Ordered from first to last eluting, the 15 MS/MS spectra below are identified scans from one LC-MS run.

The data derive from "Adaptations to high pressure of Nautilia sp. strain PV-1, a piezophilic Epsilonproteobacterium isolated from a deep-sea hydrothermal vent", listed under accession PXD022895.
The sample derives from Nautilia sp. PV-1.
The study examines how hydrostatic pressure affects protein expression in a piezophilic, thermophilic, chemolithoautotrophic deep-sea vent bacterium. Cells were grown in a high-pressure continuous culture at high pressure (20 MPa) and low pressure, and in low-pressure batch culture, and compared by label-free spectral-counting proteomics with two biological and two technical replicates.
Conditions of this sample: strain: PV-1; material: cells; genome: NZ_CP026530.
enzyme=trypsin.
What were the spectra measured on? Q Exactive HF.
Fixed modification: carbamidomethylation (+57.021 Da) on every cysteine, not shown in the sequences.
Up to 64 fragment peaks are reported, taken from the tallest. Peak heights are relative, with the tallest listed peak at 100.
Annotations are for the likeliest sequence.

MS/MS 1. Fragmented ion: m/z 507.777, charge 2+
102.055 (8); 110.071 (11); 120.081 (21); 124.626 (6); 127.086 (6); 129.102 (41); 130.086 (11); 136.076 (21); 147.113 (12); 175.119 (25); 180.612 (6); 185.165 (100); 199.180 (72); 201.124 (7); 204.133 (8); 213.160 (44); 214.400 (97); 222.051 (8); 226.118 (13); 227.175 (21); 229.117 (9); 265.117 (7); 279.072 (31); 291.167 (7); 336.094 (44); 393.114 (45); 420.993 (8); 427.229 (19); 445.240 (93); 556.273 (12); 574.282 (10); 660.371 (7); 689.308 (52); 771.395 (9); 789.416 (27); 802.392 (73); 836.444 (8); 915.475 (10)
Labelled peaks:
m/z 147.113: y(1) +K
m/z 204.133: y(2) +G
m/z 291.167: y(3) +S
m/z 445.240: y(5) +PG
m/z 574.282: y(6) +E
m/z 689.308: y(7) +D
m/z 802.392: y(8) +I
m/z 915.475: y(9) +L
m/z 213.160: b(2) +VL
m/z 129.102: y(1)-H2O
m/z 130.086: y(1)-NH3
m/z 427.229: y(5)-H2O
m/z 556.273: y(6)-H2O
m/z 185.165: a(2)
m/z 199.180: internal LI-CO
m/z 201.124: internal ID-CO
m/z 227.175: internal LI
m/z 229.117: internal ID
m/z 102.055: immonium E
Top candidate: VLIDEPGSGK (almost certain, 99%)
Source protein: tRNA-2-methylthio-N(6)-dimethylallyladenosine synthase (miaB, B9L7T3)

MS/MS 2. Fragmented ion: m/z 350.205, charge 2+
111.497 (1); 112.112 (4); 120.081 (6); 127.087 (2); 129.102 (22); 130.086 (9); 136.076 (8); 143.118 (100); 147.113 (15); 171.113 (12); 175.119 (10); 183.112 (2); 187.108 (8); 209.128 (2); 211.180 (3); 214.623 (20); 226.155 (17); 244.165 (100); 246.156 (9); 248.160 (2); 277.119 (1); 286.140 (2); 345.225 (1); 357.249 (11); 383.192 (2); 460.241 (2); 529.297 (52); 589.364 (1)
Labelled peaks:
m/z 147.113: y(1) +K
m/z 244.165: y(2) +P
m/z 357.249: y(3) +I
m/z 529.297: y(5) +GD
m/z 171.113: b(2) +GL
m/z 129.102: y(1)-H2O
m/z 130.086: y(1)-NH3
m/z 226.155: y(2)-H2O
m/z 143.118: a(2)
m/z 286.140: internal LGD
m/z 383.192: internal GDIP
Top candidate: GLGDIPK (highly likely, 95%)
Source protein: Hydrogenase expression/formation protein HypD (hypD, B9L934)

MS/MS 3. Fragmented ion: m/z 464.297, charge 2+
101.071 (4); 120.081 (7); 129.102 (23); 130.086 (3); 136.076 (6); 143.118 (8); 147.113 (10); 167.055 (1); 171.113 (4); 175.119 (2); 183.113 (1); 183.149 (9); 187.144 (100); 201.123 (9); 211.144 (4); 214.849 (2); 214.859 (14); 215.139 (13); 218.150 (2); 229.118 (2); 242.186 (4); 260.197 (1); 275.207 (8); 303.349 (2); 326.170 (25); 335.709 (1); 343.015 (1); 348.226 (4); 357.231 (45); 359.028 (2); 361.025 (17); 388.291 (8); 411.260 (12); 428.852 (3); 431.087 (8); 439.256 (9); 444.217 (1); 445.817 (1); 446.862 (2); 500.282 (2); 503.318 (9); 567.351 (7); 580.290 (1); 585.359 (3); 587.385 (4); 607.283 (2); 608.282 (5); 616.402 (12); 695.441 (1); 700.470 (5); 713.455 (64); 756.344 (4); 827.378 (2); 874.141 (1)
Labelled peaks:
m/z 147.113: y(1) +K
m/z 275.207: y(2) +K
m/z 388.291: y(3) +I
m/z 503.318: y(4) +D
m/z 616.402: y(5) +L
m/z 713.455: y(6) +P
m/z 357.231: y(6)++
m/z 215.139: b(2) +TL
m/z 129.102: y(1)-H2O
m/z 130.086: y(1)-NH3
m/z 695.441: y(6)-H2O
m/z 348.226: y(6)-H2O++
m/z 187.144: a(2)
m/z 183.149: internal LP-CO
m/z 201.123: internal LD-CO
m/z 211.144: internal LP
m/z 229.118: internal LD
m/z 242.186: internal IK
m/z 326.170: internal PLD
m/z 439.256: internal LPLD
m/z 567.351: internal PLDIK
Top candidate: TLPLDIKK (almost certain, 99%)
Source protein: DNA-directed RNA polymerase subunit alpha (rpoA, B9L6T7)

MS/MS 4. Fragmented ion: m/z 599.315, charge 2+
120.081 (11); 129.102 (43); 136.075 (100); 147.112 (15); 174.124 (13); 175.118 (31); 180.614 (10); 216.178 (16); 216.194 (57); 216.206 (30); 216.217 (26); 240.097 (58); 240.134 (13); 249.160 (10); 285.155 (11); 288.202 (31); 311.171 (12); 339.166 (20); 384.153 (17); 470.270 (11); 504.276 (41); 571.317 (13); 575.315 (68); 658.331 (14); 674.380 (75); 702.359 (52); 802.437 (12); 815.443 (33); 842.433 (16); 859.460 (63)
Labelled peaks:
m/z 175.118: y(1) +R
m/z 288.202: y(2) +I
m/z 504.276: y(4) +SE
m/z 575.315: y(5) +A
m/z 674.380: y(6) +V
m/z 802.437: y(7) +Q
m/z 859.460: y(8) +G
m/z 240.097: b(2) +[Gln->pyro-Glu]-QQ
m/z 339.166: b(3) +V
m/z 842.433: y(8)-NH3
m/z 311.171: a(3)
m/z 285.155: internal QVG
Top candidate: [Gln->pyro-Glu]-QQVGQVASEIR (almost certain, 99%)
Source protein: Large ribosomal subunit protein uL6 (rplF, B9L6L8)
Further peaks fit a co-eluting peptide: YGYIMTPTPR, 2+, precursor 599.80. Ions: b(3) 384.153, y(4) 470.270, y(5) 571.317, y(6) 702.359, y(7) 815.443

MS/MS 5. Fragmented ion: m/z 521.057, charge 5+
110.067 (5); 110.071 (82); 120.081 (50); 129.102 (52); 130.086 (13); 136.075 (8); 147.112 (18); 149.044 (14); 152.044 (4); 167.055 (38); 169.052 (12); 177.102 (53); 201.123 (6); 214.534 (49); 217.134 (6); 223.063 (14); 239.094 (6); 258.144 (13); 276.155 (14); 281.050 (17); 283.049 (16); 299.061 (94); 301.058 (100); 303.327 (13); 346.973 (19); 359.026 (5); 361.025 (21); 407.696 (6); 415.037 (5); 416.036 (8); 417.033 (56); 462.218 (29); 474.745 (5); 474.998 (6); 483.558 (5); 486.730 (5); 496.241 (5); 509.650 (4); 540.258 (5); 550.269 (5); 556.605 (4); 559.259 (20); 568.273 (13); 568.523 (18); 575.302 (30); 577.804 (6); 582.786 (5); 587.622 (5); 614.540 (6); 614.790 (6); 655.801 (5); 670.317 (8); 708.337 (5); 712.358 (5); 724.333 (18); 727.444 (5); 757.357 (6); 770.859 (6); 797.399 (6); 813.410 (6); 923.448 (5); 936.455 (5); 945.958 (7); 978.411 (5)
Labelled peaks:
m/z 147.112: y(1) +K
m/z 276.155: y(2) +E
m/z 462.218: y(4) +GE
m/z 575.302: y(5) +L
m/z 712.358: y(6) +H
m/z 813.410: y(7) +T
m/z 577.804: y(10)++ +LDL
m/z 509.650: y(21)^5
m/z 655.801: b(11)++
m/z 724.333: b(12)++ +H
m/z 559.259: b(14)+++ +LD
m/z 129.102: y(1)-H2O
m/z 130.086: y(1)-NH3
m/z 258.144: y(2)-H2O
m/z 936.455: b(16)-H2O++
m/z 177.102: a(2)
m/z 110.071: immonium H
m/z 120.081: immonium F
m/z 136.075: immonium Y
Top candidate: GFKDEEGREYVHLDLTHLGEEK (highly likely, 90%)
Source protein: succinate dehydrogenase (NAMH_1126, B9LA64)

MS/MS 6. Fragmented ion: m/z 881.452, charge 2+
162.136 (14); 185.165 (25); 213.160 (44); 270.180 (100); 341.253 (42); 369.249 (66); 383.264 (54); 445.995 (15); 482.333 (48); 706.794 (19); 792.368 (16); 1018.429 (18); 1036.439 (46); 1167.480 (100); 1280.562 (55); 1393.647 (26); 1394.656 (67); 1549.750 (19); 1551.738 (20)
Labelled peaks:
m/z 792.368: y(7)
m/z 1036.439: y(9) +ED
m/z 1167.480: y(10) +M
m/z 1280.562: y(11) +I
m/z 1393.647: y(12) +L
m/z 1549.750: y(14) +GV
m/z 213.160: b(2) +VI
m/z 270.180: b(3) +G
m/z 369.249: b(4) +V
m/z 482.333: b(5) +L
m/z 1018.429: y(9)-H2O
m/z 185.165: a(2)
m/z 341.253: a(4)
m/z 383.264: internal IGVL
Top candidate: VIGVLIMEDESGKDEK (highly likely, 90%)
Source protein: Inorganic pyrophosphatase (ppa, B9L9V2)

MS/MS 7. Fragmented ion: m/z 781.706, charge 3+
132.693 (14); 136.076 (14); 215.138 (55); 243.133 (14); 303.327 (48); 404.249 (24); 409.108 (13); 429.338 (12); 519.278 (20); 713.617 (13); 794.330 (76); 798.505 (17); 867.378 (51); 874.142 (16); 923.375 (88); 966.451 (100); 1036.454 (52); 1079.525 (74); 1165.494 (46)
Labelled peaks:
m/z 404.249: y(4)
m/z 519.278: y(5) +D
m/z 794.330: y(7) +CD
m/z 923.375: y(8) +E
m/z 1036.454: y(9) +I
m/z 1165.494: y(10) +E
m/z 243.133: b(2) +IE
m/z 867.378: b(7)
m/z 966.451: b(8) +V
m/z 1079.525: b(9) +L
m/z 215.138: a(2)
Top candidate: IETQHEEVLVEIECDDGTVK (almost certain, 99%)
Source protein: DNA-directed RNA polymerase subunit beta' (rpoC, B9L7J7)

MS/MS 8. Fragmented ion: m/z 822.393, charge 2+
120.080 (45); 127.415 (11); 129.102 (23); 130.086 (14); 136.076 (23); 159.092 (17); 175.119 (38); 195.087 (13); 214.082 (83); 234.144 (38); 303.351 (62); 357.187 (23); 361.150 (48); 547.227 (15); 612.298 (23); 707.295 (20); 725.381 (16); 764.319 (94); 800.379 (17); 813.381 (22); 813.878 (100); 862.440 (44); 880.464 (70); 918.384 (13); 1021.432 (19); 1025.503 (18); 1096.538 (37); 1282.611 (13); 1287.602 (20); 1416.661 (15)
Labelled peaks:
m/z 175.119: y(1) +R
m/z 880.464: y(7)
m/z 1287.602: y(10) +YED
m/z 1416.661: y(11) +E
m/z 357.187: b(3) +RAE
m/z 764.319: b(6) +YED
m/z 1021.432: b(8) +WA
m/z 813.381: parent-H2O++
m/z 813.878: parent-NH3++
m/z 120.080: immonium F
m/z 136.076: immonium Y
m/z 159.092: immonium W
Top candidate: RAEYEDWAITSFR (highly likely, 90%)
Source protein: 5-methyltetrahydropteroyltriglutamate--homocysteine methyltransferase (metE, B9L8D5)

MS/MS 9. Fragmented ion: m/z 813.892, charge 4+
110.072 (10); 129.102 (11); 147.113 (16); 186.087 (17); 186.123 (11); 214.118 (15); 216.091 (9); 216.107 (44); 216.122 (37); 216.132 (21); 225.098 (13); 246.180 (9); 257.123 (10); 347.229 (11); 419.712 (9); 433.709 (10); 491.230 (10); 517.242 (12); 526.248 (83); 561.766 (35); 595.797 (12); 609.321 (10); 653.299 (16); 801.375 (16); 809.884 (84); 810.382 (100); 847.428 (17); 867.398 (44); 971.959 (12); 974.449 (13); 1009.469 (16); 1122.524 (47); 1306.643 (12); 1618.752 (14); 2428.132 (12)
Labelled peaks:
m/z 147.113: y(1) +K
m/z 246.180: y(2) +V
m/z 347.229: y(3) +T
m/z 609.321: y(5) +FD
m/z 847.428: y(7) +HT
m/z 1618.752: y(14)
m/z 809.884: y(14)++
m/z 867.398: y(15)++ +D
m/z 1009.469: y(18)++ +ANV
m/z 225.098: b(2) +SH
m/z 653.299: b(7)
m/z 433.709: b(10)++ +GGV
m/z 526.248: b(12)++ +NA
m/z 1122.524: b(13) +A
m/z 561.766: b(13)++
m/z 1306.643: b(15) +LA
m/z 974.449: b(21)++
m/z 129.102: y(1)-H2O
m/z 801.375: y(14)-NH3++
m/z 517.242: b(12)-H2O++
m/z 186.087: internal QG
m/z 186.123: internal VN-CO
m/z 214.118: internal VN
m/z 257.123: internal AQG
m/z 110.072: immonium H
m/z 810.382: y(14)++ M+1
Top candidate: SHTGAAQGGVNAALANVDPTDSEELHTFDTVK (highly likely, 90%)
Source protein: succinate dehydrogenase (NAMH_1126, B9LA64)

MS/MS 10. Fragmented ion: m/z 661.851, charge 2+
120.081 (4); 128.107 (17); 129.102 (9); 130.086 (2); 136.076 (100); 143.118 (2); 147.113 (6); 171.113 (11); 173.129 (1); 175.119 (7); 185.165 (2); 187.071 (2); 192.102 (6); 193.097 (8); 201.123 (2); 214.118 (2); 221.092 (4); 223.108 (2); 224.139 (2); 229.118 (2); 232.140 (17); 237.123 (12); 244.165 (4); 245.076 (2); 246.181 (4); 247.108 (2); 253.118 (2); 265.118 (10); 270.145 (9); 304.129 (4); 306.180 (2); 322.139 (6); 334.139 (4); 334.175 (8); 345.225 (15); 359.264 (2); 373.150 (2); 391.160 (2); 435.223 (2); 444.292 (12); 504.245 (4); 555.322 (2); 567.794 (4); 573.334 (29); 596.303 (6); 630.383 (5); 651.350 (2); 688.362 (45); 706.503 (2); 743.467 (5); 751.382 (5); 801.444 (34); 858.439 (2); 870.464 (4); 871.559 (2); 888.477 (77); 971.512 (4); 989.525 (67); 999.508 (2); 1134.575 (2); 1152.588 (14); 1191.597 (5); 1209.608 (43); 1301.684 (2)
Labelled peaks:
m/z 175.119: y(1) +R
m/z 232.140: y(2) +G
m/z 345.225: y(3) +I
m/z 444.292: y(4) +V
m/z 573.334: y(5) +E
m/z 688.362: y(6) +D
m/z 801.444: y(7) +L
m/z 888.477: y(8) +S
m/z 989.525: y(9) +T
m/z 1152.588: y(10) +Y
m/z 1209.608: y(11) +G
m/z 171.113: b(2) +IG
m/z 334.175: b(3) +Y
m/z 435.223: b(4) +T
m/z 555.322: y(5)-H2O
m/z 870.464: y(8)-H2O
m/z 971.512: y(9)-H2O
m/z 1134.575: y(10)-H2O
m/z 567.794: y(10)-H2O++
m/z 1191.597: y(11)-H2O
m/z 596.303: y(11)-H2O++
m/z 504.245: b(5)-H2O
m/z 143.118: a(2)
m/z 306.180: a(3)
m/z 173.129: internal SL-CO
m/z 193.097: internal GY-CO
m/z 201.123: internal SL
m/z 221.092: internal GY
m/z 229.118: internal LD
m/z 237.123: internal YT-CO
m/z 245.076: internal DE
m/z 247.108: internal YT-H2O
m/z 265.118: internal YT
m/z 304.129: internal GYT-H2O
m/z 322.139: internal GYT
m/z 136.076: immonium Y
Top candidate: IGYTSLDEVIGR (almost certain, 99%)
Source protein: glutamate synthase (NADPH) (NAMH_1569, B9L6G9)

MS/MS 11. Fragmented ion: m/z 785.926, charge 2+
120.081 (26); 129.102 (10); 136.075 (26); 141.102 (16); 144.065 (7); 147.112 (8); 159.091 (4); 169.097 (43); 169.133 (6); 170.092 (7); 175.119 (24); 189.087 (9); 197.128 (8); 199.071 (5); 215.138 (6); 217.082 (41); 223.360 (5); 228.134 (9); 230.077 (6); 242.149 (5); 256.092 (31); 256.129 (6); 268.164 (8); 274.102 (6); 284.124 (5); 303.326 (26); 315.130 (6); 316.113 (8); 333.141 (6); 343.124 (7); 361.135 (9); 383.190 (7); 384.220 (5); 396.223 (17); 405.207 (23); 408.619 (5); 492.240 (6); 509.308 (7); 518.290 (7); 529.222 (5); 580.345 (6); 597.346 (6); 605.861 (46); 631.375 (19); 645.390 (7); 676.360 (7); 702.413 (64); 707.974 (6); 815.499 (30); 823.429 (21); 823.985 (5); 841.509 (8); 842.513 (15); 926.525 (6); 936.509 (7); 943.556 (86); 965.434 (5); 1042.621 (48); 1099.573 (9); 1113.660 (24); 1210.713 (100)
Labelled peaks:
m/z 175.119: y(1) +R
m/z 405.207: y(3) +TE
m/z 518.290: y(4) +L
m/z 631.375: y(5) +L
m/z 702.413: y(6) +A
m/z 815.499: y(7) +I
m/z 943.556: y(8) +Q
m/z 1042.621: y(9) +V
m/z 1113.660: y(10) +A
m/z 1210.713: y(11) +P
m/z 605.861: y(11)++
m/z 217.082: b(2) +DT
m/z 274.102: b(3) +G
m/z 361.135: b(4) +S
m/z 529.222: b(6) +PA
m/z 926.525: y(8)-NH3
m/z 597.346: y(11)-NH3++
m/z 199.071: b(2)-H2O
m/z 256.092: b(3)-H2O
m/z 343.124: b(4)-H2O
m/z 189.087: a(2)
m/z 333.141: a(4)
m/z 141.102: internal PA-CO
m/z 169.097: internal PA
m/z 197.128: internal LT-H2O
m/z 215.138: internal LT
m/z 228.134: internal VQ
m/z 242.149: internal QI
m/z 256.129: internal SPA
m/z 268.164: internal PAV
m/z 396.223: internal PAVQ
m/z 509.308: internal PAVQI
m/z 580.345: internal PAVQIA
Top candidate: DTGSPAVQIALLTER (almost certain, 99%)
Source protein: Small ribosomal subunit protein uS15 (rpsO, B9L9H9)

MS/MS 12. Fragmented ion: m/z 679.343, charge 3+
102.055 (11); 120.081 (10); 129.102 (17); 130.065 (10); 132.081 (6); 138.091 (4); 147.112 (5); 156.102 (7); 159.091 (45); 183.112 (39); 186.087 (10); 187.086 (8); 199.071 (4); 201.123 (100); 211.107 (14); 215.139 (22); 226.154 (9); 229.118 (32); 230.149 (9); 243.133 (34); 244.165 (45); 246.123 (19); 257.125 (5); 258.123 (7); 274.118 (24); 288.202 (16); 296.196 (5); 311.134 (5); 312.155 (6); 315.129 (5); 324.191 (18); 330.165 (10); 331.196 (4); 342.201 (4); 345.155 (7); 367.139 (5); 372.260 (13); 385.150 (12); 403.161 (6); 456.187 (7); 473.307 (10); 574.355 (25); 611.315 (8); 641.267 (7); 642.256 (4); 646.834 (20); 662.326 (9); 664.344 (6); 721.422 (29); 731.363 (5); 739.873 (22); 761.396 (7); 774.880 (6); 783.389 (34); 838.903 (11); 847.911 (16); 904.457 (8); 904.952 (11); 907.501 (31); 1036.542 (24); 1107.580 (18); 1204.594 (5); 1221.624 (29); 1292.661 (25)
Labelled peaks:
m/z 147.112: y(1) +K
m/z 244.165: y(2) +P
m/z 372.260: y(3) +K
m/z 473.307: y(4) +T
m/z 574.355: y(5) +T
m/z 721.422: y(6) +F
m/z 907.501: y(7) +W
m/z 1036.542: y(8) +E
m/z 1107.580: y(9) +A
m/z 1221.624: y(10) +N
m/z 611.315: y(10)++
m/z 1292.661: y(11) +A
m/z 646.834: y(11)++
m/z 739.873: y(12)++ +W
m/z 783.389: y(13)++ +S
m/z 847.911: y(14)++ +E
m/z 904.457: y(15)++ +L
m/z 229.118: b(2) +EV
m/z 342.201: b(3) +L
m/z 129.102: y(1)-H2O
m/z 226.154: y(2)-H2O
m/z 1204.594: y(10)-NH3
m/z 731.363: y(12)-NH3++
m/z 774.880: y(13)-NH3++
m/z 838.903: y(14)-H2O++
m/z 211.107: b(2)-H2O
m/z 324.191: b(3)-H2O
m/z 102.055: a(1)
m/z 201.123: a(2)
m/z 186.087: internal AN
m/z 215.139: internal LE-CO
m/z 230.149: internal TK
m/z 243.133: internal LE
m/z 246.123: internal SW-CO
m/z 257.125: internal ANA
m/z 258.123: internal WA
m/z 274.118: internal SW
m/z 312.155: internal LES-H2O
m/z 315.129: internal NAE
m/z 330.165: internal LES
m/z 331.196: internal TTK
m/z 345.155: internal SWA
m/z 385.150: internal ESW-H2O
m/z 403.161: internal ESW
m/z 120.081: immonium F
m/z 159.091: immonium W
m/z 904.952: y(15)++ M+1
Top candidate: EVLESWANAEWFTTKPK (almost certain, 99%)
Source protein: Aconitate hydratase B (acnB, B9L6J0)

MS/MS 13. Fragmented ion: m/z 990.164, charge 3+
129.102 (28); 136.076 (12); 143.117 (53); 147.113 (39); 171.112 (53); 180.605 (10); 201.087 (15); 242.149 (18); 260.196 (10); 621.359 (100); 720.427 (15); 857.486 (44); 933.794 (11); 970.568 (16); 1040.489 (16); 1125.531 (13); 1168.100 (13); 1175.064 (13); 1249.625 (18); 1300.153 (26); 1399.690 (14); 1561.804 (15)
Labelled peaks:
m/z 147.113: y(1) +K
m/z 260.196: y(2) +L
m/z 621.359: y(5) +PYT
m/z 720.427: y(6) +V
m/z 857.486: y(7) +H
m/z 970.568: y(8) +L
m/z 1561.804: y(14)
m/z 1399.690: y(25)++
m/z 171.112: b(2) +GI
m/z 242.149: b(3) +A
m/z 129.102: y(1)-H2O
m/z 143.117: a(2)
m/z 201.087: internal AE
m/z 136.076: immonium Y
Top candidate: GIAETYDADKIMVGSSCSLLHVPYTLK (highly likely, 90%)
Source protein: 5-methyltetrahydropteroyltriglutamate--homocysteine methyltransferase (metE, B9L8D5)

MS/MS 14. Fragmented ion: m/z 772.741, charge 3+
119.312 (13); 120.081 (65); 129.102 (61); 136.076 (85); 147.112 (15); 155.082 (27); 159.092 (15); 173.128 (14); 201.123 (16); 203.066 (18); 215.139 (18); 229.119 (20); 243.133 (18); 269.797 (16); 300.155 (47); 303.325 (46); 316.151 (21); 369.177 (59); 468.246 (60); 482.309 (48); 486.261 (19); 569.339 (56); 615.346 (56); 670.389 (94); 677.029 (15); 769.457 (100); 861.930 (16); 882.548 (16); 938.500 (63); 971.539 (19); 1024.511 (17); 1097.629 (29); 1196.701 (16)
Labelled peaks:
m/z 482.309: y(4)
m/z 569.339: y(5) +S
m/z 670.389: y(6) +T
m/z 769.457: y(7) +V
m/z 882.548: y(8) +L
m/z 1097.629: y(11) +GSA
m/z 1196.701: y(12) +V
m/z 300.155: b(3) +DAL
m/z 486.261: b(5) +SV
m/z 369.177: b(4)-H2O
m/z 468.246: b(5)-H2O
m/z 173.128: internal LS-CO
m/z 201.123: internal LS
m/z 229.119: internal EV
m/z 136.076: immonium Y
Top candidate: DALSVVYGDAEVGSALVTSPIPR (highly likely, 90%)
Source protein: Aldehyde dehydrogenase (NAMH_1561, B9L6G1)

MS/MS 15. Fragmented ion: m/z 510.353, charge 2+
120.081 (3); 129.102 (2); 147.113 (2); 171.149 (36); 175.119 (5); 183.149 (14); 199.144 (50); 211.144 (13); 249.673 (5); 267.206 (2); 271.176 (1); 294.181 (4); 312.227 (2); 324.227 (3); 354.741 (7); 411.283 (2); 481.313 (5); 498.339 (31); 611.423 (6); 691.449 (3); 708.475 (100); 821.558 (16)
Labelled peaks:
m/z 175.119: y(1) +R
m/z 498.339: y(4) +PIL
m/z 249.673: y(4)++
m/z 611.423: y(5) +L
m/z 708.475: y(6) +P
m/z 354.741: y(6)++
m/z 821.558: y(7) +I
m/z 411.283: y(7)++
m/z 199.144: b(2) +VV
m/z 312.227: b(3) +I
m/z 271.176: y(2)-NH3
m/z 481.313: y(4)-NH3
m/z 691.449: y(6)-NH3
m/z 171.149: a(2)
m/z 183.149: internal IP-CO
m/z 211.144: internal IP
m/z 324.227: internal IPL
Top candidate: VVIPLPILR (almost certain, 99%)
Source protein: YfdX protein (NAMH_1027, B9L9X0)